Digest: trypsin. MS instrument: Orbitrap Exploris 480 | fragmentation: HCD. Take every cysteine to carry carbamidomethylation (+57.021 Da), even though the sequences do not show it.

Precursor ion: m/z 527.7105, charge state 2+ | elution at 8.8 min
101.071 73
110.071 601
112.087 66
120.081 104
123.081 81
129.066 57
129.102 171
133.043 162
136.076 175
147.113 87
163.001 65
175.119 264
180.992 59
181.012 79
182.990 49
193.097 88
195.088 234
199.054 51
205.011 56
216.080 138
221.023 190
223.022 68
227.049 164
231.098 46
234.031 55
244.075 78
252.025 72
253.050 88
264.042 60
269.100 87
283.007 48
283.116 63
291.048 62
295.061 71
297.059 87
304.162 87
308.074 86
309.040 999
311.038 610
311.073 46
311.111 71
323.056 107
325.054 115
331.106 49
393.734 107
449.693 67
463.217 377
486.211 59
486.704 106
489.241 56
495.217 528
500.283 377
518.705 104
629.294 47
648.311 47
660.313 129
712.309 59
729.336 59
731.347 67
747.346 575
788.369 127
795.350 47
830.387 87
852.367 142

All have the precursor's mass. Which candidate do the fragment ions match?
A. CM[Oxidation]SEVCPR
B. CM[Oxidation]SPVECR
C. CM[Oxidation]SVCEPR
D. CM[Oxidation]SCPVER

The answer is D. Matching b and y ions: 4 for A, 4 for B, 4 for C and 6 for D.

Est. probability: 99%
Marked peaks: 112.087 [imm R-NH3], 133.043 [a1], 175.119 [y1], 244.075 [b2-CH4SO], 304.162 [y2], 308.074 [b2], 331.106 [b3-CH4SO], 500.283 [y4], 518.705 [precursor-H2O(2+)], 660.313 [y5], 729.336 [y6-H2O], 747.346 [y6], 830.387 [y7-CH4SO]